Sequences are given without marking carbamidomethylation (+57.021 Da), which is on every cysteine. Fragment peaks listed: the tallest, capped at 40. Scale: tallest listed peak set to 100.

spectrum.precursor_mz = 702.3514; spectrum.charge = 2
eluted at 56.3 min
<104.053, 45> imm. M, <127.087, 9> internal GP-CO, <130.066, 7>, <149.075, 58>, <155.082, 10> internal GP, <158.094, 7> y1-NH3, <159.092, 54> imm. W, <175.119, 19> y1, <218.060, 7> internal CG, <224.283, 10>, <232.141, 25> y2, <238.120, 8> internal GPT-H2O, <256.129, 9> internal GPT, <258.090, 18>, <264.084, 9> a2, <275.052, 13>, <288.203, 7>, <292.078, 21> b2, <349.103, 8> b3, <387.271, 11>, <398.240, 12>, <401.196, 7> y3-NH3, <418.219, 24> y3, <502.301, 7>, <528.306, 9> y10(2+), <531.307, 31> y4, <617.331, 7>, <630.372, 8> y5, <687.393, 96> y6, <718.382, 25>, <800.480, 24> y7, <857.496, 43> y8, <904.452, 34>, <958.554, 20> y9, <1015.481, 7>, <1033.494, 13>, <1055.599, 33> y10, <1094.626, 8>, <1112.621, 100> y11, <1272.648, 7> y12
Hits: {"MCGPTGIGVLWGR": 0.99}
Modified residues: only the fixed ones
Monoisotopic mass: 1402.6850 Da
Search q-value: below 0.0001
From protein: cysteine desulfurase (OGH68_08305, A0ABY6I685)
Residues: 237-249
Likely interfering peptide: ADWEWTDDVLR/2 at m/z 703.32, with y2 288.203, y3 387.271, y4 502.301, y7 904.452, y8 1033.494

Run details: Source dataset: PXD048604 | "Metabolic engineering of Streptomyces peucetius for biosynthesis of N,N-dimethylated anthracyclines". The sample is from Streptomyces peucetius subsp. caesius. The peptides come from proteins digested with trypsin. Measured on Q Exactive HF (HCD).